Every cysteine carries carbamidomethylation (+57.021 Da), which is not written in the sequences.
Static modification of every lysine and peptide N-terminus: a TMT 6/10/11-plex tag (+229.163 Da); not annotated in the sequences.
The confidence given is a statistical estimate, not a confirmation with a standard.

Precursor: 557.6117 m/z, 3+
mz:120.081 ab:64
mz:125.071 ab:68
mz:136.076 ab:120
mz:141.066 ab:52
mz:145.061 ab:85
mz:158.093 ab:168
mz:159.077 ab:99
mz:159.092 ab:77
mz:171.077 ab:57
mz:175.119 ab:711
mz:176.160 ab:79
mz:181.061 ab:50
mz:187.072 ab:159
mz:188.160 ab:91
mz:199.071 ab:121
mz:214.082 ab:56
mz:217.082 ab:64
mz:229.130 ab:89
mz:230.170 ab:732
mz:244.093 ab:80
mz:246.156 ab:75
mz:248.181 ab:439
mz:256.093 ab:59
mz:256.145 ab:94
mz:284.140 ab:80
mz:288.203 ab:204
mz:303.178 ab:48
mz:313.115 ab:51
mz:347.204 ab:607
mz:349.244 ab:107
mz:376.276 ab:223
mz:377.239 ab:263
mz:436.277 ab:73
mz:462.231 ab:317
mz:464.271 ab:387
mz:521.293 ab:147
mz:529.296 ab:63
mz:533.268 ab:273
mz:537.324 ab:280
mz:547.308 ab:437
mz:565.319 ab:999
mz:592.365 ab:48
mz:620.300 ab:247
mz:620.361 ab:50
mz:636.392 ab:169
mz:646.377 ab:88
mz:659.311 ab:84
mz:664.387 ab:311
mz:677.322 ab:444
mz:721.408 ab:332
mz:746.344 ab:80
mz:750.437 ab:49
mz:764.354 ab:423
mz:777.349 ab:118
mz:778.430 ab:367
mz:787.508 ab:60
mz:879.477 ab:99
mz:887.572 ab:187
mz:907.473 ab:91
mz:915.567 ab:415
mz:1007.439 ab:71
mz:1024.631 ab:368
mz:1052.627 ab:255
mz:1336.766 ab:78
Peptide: FSTVGGESGSADTAR
P(correct): 99%
Modifications: only the fixed ones | Monoisotopic mass: 1669.8110 Da | Precursor mass error: +1.3 ppm | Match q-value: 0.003 | Observed mass: 1669.813 Da | Order taken from the database: none
Ions assigned: imm. F 120.08; internal SA-H2O 141.07; internal SG 145.06; y1-NH3 158.09; internal SA 159.08; y1 175.12; internal GE 187.07; internal ES-H2O 199.07; internal ES 217.08; y2-NH3 229.13; intact tag 230.17; internal GGE 244.09; y2 246.16; y3 347.20; a1 349.24; b1 377.24; a2 436.28; y4 462.23; b2 464.27; y5 533.27; a3 537.32; b3-H2O 547.31; b3 565.32; y6 620.30; a4 636.39; b4-H2O 646.38; y7-H2O 659.31; b4 664.39; y7 677.32; b5 721.41; y8-H2O 746.34; a6 750.44; y8 764.35; b6 778.43; a7 879.48; b7 907.47; y11 1007.44

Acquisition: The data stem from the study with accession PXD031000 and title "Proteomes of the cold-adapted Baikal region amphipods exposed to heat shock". Sample details: organism: Eulimnogammarus verrucosus; material: whole body; mixed conditions: heat shock (24.6 °C, 24 h), control 6 °C before and after exposition, pooled reference. Peptides were generated by digestion with trypsin. What were the spectra measured on? Q Exactive. Fragment m/z values are singly charged equivalents where a charge could be assigned, and as recorded otherwise.